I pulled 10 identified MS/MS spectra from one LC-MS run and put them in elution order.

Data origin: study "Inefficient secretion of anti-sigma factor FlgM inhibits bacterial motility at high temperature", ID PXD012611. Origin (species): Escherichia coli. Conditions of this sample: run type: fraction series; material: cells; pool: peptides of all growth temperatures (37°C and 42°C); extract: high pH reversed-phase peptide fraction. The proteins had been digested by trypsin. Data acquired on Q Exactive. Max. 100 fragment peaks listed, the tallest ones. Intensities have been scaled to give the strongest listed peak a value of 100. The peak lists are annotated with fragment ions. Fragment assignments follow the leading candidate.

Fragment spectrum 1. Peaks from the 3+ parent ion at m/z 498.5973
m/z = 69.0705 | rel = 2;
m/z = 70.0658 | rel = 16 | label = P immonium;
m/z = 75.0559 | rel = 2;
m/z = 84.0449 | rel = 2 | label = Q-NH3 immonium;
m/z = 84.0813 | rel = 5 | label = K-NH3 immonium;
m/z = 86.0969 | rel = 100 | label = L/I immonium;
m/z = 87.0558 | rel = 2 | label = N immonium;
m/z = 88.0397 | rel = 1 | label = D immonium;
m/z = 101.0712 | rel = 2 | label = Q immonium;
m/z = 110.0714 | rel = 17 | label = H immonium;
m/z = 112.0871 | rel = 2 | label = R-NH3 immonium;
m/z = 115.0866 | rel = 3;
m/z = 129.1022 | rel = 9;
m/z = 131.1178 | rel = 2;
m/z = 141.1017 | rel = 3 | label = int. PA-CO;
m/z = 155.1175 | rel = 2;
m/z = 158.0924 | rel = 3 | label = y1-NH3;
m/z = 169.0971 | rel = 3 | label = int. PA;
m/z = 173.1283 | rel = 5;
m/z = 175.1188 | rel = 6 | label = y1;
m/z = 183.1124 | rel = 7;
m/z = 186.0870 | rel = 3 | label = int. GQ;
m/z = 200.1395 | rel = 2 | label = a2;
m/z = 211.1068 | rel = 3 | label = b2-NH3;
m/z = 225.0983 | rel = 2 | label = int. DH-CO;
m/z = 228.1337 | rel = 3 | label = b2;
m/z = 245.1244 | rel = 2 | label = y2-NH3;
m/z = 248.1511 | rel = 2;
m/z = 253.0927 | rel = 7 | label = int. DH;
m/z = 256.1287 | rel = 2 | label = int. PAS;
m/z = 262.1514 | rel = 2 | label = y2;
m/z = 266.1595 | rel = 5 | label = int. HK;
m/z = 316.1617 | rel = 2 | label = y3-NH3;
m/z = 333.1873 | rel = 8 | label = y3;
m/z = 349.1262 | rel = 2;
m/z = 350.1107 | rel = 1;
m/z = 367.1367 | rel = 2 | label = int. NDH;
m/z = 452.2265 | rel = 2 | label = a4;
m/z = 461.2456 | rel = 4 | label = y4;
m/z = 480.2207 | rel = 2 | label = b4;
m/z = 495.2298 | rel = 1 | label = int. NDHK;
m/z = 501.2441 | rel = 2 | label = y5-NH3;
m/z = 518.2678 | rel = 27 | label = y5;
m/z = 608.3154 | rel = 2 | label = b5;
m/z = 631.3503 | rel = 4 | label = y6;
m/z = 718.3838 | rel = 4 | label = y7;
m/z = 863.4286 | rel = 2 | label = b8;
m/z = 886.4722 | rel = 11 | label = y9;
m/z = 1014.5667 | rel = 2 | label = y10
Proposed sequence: LNDHKPASIGQASR
Posterior probability: 99%
Molecular formula: C62H104N22O21
Protein's organism: Escherichia coli
Neutral mass: 1492.770 Da

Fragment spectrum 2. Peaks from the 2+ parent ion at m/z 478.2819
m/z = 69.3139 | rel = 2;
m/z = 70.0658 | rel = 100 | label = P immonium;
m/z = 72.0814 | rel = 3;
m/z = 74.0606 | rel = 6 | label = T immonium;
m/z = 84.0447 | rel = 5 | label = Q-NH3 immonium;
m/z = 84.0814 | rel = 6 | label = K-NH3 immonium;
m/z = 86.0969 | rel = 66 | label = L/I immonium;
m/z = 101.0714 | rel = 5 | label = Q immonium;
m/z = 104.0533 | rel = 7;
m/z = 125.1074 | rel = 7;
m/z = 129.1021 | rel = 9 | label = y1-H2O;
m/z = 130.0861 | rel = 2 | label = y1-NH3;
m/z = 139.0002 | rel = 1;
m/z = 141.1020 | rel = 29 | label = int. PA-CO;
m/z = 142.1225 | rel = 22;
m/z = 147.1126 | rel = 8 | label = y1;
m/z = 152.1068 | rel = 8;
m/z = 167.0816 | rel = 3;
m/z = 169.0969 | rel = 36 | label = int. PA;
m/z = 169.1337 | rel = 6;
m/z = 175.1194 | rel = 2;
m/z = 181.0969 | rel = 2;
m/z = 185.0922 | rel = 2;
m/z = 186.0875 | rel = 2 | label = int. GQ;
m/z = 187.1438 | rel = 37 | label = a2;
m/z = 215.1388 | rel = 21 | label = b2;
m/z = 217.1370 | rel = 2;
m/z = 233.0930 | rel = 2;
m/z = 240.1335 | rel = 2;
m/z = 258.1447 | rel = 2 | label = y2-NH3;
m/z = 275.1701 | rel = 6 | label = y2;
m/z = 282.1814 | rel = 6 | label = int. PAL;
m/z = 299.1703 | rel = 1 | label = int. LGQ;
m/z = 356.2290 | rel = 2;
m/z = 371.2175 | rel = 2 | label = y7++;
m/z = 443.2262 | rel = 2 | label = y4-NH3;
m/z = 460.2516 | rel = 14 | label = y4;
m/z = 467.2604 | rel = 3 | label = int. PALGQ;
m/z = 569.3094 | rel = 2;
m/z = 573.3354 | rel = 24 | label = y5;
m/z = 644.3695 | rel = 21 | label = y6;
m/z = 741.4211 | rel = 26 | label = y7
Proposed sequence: LTPALGQQK
Posterior probability: 99%
Molecular formula: C42H74N12O13
Protein's organism: Escherichia coli
Neutral mass: 954.549 Da

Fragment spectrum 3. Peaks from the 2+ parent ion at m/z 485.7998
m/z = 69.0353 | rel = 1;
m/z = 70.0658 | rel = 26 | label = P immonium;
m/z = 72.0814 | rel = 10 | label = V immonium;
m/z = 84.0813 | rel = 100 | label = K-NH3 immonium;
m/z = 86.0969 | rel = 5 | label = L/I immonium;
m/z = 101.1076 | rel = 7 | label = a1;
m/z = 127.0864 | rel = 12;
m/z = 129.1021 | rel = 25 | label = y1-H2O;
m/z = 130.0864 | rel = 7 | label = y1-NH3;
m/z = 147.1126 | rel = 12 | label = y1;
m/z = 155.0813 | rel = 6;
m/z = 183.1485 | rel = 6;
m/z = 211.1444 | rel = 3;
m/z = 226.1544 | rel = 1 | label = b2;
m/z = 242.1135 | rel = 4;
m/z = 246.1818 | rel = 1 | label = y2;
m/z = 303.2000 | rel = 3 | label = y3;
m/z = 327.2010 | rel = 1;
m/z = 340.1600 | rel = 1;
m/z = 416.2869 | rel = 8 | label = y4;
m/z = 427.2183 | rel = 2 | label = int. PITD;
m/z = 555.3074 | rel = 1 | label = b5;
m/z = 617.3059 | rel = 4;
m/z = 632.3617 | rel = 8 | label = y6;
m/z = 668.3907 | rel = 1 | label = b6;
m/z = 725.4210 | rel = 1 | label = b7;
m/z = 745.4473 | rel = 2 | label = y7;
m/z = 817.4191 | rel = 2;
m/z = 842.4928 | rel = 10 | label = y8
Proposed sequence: KPITDLGVK
Posterior probability: 99%
Molecular formula: C44H79N11O13
Protein's organism: Escherichia coli
Neutral mass: 969.585 Da

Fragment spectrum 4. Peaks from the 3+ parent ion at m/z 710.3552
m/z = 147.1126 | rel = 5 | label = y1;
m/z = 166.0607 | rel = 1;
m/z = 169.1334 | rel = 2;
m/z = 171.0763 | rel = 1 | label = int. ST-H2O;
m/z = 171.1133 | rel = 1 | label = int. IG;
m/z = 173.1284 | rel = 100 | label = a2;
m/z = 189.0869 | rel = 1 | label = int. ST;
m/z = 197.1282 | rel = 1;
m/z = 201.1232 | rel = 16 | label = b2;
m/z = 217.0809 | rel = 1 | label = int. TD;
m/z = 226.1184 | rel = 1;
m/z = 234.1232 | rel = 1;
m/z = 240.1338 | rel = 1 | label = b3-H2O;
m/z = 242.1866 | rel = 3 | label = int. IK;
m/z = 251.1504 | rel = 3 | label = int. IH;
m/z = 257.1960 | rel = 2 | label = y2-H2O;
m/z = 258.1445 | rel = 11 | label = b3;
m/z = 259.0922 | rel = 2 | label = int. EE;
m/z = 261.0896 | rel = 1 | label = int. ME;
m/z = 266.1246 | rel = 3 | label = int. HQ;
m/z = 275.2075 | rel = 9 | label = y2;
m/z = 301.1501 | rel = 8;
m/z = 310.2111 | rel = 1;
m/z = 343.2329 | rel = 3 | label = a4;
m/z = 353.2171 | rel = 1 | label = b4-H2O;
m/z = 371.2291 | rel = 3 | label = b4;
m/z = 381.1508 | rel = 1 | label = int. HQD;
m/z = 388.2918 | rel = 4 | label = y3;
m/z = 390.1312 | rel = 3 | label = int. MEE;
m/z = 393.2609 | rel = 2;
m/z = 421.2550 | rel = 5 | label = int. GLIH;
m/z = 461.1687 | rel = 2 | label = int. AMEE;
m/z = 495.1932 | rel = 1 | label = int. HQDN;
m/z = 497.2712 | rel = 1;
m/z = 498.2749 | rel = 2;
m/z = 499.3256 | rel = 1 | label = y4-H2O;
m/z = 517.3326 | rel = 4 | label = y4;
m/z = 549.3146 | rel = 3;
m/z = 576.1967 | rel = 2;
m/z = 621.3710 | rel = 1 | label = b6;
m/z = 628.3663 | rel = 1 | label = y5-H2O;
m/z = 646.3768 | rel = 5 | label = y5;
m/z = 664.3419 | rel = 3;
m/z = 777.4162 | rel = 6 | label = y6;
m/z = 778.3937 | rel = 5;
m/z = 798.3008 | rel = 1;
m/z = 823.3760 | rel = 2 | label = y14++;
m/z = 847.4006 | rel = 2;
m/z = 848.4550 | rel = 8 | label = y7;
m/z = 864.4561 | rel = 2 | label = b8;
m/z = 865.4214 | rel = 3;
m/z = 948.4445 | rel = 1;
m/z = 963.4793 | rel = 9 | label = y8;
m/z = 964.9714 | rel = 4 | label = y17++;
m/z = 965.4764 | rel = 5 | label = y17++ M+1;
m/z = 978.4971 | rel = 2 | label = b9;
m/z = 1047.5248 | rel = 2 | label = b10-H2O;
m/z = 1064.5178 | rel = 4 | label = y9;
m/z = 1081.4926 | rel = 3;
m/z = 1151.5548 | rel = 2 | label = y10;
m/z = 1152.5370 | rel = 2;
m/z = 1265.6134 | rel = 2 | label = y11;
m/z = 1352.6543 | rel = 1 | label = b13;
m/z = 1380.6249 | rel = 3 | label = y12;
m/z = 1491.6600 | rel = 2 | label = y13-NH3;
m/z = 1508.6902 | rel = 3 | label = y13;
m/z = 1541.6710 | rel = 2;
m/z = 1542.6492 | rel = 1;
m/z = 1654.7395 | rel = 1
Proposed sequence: SIGLIHQDNSTDAMEEIKK
Posterior probability: 99%
Molecular formula: C89H149N25O33S
Protein's organism: Escherichia coli
Neutral mass: 2128.044 Da

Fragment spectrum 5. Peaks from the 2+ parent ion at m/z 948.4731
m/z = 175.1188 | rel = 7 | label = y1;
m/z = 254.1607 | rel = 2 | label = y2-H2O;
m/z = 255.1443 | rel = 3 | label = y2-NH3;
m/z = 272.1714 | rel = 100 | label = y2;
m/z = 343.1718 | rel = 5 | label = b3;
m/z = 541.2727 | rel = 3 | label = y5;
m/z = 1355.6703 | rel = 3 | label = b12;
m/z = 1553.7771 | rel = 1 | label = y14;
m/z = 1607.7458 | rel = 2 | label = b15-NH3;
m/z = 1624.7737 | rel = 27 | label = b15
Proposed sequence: RADQIQWSAGIEPGDPR
Posterior probability: 90%
Molecular formula: C81H126N26O27
Protein's organism: Escherichia coli
Neutral mass: 1894.932 Da

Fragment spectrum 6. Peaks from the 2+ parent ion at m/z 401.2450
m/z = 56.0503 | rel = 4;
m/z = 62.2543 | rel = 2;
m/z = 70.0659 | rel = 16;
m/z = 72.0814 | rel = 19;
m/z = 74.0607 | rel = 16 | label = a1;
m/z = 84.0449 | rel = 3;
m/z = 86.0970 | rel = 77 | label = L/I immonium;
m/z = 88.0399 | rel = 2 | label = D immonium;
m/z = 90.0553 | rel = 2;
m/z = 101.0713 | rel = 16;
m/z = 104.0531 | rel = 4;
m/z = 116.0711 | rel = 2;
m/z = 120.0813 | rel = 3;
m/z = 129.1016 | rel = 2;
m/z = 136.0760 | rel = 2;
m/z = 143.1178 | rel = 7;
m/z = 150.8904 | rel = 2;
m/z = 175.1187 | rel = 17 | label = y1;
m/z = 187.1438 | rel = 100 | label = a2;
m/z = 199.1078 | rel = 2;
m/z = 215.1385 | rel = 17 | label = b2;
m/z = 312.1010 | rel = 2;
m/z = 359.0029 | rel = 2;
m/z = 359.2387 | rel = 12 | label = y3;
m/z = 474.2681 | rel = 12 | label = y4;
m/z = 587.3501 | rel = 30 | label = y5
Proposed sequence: TLLDIAR
Posterior probability: 95%
Molecular formula: C35H64N10O11
Protein's organism: Escherichia coli
Neutral mass: 800.475 Da

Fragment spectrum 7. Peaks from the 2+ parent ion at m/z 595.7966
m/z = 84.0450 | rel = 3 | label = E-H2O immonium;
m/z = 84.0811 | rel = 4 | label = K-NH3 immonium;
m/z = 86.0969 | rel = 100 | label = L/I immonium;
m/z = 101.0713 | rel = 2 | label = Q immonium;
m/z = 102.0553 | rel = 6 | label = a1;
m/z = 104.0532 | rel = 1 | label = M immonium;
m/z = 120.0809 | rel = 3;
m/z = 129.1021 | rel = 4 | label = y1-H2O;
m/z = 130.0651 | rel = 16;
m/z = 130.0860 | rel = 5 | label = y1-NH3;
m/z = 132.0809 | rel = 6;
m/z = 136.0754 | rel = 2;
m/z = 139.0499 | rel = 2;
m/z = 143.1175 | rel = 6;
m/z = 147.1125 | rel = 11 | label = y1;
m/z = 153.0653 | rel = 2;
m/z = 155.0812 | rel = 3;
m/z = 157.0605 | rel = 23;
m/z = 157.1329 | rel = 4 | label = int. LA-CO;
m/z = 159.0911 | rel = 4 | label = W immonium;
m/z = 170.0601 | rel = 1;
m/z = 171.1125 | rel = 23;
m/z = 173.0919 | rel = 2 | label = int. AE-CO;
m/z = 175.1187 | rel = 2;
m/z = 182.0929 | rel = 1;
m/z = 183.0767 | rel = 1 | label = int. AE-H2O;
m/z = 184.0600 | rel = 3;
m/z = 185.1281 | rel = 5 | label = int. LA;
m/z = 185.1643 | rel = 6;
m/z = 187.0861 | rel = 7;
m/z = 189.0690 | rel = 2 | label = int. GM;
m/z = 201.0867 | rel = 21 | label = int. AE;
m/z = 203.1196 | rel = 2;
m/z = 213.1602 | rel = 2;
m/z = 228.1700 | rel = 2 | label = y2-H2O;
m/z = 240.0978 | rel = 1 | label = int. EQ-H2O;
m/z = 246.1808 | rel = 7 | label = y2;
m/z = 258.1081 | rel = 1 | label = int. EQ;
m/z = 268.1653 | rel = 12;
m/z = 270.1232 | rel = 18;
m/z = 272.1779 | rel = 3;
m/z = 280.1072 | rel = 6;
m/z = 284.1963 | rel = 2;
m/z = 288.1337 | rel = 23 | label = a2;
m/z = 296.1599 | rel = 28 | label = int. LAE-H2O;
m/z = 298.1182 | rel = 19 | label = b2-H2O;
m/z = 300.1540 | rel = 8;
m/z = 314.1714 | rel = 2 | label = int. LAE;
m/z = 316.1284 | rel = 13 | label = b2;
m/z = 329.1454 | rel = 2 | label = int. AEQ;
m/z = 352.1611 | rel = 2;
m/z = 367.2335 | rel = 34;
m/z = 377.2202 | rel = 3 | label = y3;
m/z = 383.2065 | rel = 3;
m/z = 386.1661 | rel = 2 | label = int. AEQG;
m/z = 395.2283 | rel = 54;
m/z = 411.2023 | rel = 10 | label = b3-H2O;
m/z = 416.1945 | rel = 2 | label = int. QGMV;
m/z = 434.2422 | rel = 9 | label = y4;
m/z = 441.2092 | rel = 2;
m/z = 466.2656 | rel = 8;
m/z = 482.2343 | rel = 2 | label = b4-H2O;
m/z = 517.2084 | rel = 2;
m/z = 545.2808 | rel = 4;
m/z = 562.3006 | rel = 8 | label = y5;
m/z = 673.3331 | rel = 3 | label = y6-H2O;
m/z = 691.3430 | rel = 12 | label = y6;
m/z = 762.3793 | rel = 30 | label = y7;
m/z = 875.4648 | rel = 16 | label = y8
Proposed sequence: EWLAEQGMVK
Posterior probability: 99%
Molecular formula: C53H83N13O16S
Protein's organism: Escherichia coli
Neutral mass: 1189.579 Da

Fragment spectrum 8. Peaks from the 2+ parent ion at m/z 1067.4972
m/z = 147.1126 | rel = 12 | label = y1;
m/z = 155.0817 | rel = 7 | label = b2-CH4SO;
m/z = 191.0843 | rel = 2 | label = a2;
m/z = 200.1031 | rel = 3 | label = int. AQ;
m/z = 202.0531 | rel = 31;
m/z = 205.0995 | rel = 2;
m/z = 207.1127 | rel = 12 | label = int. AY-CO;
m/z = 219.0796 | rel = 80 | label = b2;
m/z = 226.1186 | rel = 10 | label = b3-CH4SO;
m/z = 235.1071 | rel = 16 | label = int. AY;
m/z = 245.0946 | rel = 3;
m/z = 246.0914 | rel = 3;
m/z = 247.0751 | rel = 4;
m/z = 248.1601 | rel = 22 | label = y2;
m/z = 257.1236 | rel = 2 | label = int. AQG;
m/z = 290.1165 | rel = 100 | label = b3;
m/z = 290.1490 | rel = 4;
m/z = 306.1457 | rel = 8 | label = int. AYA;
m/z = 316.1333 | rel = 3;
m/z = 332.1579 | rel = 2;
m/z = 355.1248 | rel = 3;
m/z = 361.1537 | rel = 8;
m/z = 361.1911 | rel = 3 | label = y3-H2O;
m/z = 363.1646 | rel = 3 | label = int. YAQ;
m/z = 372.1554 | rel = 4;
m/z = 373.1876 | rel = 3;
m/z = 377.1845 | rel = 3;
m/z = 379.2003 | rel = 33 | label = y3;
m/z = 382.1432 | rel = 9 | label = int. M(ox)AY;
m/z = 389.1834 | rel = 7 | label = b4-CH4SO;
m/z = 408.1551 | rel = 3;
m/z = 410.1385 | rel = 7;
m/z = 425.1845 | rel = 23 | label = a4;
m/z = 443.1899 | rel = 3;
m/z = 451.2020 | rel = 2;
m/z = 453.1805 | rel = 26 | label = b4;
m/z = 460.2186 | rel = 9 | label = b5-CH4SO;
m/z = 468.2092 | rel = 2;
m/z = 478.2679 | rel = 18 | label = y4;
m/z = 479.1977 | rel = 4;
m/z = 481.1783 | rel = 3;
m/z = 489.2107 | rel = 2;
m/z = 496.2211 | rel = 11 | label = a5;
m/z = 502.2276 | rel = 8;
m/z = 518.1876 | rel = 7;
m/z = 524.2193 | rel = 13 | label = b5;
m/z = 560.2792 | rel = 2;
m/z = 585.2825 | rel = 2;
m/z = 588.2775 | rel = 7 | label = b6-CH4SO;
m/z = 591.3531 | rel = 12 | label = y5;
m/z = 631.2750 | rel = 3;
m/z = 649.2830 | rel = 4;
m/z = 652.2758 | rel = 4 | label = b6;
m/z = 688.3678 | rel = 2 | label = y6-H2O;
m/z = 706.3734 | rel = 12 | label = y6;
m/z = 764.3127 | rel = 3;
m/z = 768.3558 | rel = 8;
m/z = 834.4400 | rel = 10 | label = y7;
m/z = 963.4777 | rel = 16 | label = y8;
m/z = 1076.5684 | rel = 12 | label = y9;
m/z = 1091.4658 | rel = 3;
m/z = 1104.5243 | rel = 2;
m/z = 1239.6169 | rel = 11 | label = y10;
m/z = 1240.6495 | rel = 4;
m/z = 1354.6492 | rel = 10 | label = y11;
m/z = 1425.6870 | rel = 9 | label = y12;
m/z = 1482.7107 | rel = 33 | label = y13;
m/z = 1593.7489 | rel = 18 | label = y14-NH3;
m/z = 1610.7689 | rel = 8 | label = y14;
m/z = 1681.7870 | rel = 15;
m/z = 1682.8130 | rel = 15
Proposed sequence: AM(ox)AYAQGADYLEQDLVMTK
Posterior probability: 99%
Molecular formula: C92H144N22O32S2
Protein's organism: Escherichia coli
Neutral mass: 2132.980 Da

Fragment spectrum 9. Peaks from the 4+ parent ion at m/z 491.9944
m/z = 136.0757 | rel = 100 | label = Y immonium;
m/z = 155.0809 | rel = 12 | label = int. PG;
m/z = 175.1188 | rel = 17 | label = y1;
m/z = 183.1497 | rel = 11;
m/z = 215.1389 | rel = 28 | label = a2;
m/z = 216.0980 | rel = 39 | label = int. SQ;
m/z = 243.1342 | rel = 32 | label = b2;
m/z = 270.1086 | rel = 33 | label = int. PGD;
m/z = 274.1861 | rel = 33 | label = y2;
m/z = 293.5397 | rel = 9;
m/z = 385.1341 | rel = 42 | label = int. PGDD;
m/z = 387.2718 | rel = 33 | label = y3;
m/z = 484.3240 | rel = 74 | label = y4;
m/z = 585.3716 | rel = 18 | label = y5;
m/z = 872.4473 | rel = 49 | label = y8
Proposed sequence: ELLSQYDFPGDDTPIVR
Posterior probability: 90%
Molecular formula: C88H133N21O30
Protein's organism: Escherichia coli
Neutral mass: 1963.948 Da

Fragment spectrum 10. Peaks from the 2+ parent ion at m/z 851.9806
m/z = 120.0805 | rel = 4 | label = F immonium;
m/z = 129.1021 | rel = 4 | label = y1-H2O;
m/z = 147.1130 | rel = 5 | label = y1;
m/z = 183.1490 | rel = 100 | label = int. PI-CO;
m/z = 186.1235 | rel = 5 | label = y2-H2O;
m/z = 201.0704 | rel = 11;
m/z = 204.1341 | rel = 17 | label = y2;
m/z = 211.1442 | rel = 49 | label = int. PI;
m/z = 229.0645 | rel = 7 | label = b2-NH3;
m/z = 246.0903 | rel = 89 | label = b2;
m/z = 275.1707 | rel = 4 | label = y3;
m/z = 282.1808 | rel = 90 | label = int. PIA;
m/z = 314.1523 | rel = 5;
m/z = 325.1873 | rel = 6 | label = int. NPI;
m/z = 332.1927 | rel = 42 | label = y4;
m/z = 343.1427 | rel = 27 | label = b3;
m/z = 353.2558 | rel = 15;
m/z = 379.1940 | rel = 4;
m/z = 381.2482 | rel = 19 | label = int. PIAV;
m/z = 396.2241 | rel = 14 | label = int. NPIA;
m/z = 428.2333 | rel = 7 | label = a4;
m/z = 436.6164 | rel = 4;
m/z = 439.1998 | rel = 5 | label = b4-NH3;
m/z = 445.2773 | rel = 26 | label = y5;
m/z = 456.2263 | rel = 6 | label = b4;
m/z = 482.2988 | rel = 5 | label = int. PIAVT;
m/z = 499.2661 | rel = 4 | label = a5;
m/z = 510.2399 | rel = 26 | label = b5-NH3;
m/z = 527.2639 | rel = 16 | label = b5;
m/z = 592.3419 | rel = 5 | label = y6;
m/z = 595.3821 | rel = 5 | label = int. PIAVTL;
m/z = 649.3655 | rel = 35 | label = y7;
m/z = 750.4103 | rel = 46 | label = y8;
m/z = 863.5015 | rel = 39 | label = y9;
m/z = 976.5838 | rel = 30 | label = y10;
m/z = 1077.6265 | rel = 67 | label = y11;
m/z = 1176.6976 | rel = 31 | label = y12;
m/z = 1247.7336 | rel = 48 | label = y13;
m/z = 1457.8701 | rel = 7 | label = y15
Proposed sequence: MNPIAVTLLTGFLGAGK
Posterior probability: 99%
Molecular formula: C78H131N19O21S
Protein's organism: Escherichia coli
Neutral mass: 1701.947 Da